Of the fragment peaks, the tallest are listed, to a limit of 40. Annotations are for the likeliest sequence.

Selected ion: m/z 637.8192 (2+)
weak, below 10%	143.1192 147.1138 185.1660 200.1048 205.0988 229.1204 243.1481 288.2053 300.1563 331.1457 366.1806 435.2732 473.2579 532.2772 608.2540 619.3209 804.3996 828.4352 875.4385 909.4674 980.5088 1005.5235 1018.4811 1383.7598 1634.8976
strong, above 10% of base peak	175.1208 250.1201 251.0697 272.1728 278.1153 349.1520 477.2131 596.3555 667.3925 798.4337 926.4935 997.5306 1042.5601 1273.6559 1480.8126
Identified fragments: y1 +R (175.1208) | y2 +P (272.1728) | y5 +PVQ (596.3555) | y6 +A (667.3925) | y7 +M (798.4337) | y8 +Q (926.4935) | y9 +A (997.5306) | b2 +[Carbamidomethyl]-GY (278.1153) | b3 +A (349.1520) | b4 +Q (477.2131) | b5 +M (608.2540) | y8-NH3 (909.4674) | y9-NH3 (980.5088) | b3-H2O (331.1457) | a2 (250.1201) | internal AQ (200.1048)
Suggested sequence: [Carbamidomethyl]-GYAQMAPVQPR
Reliability: 60%

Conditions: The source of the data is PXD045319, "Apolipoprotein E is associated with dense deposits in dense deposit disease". The sample was prepared from Homo sapiens. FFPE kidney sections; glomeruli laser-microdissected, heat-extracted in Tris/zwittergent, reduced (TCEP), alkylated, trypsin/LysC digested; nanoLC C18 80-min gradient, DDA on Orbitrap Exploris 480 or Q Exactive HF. Recorded for this sample: material: laser-microdissected glomeruli (FFPE kidney biopsy); clinical group: dense deposit disease. The peptides result from digestion with trypsin.